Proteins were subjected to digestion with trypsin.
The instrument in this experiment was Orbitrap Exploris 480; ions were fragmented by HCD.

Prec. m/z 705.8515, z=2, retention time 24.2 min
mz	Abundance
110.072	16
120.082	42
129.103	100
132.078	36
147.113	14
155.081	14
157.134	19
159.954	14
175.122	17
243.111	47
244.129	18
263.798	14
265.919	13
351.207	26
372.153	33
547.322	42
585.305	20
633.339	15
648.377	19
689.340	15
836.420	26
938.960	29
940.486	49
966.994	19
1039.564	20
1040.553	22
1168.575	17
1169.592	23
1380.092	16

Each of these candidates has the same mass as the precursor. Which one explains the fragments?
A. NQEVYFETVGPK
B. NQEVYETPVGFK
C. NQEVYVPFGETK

Which one? B, NQEVYETPVGFK.

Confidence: 99%
Assignments: 147.113 y1 | 351.207 y3 | 547.322 y5 | 648.377 y6 | 940.486 y8 | 1039.564 y9 | 1168.575 y10 | 243.111 b2 | 372.153 b3 | 129.103 y1-H2O | 120.082 imm F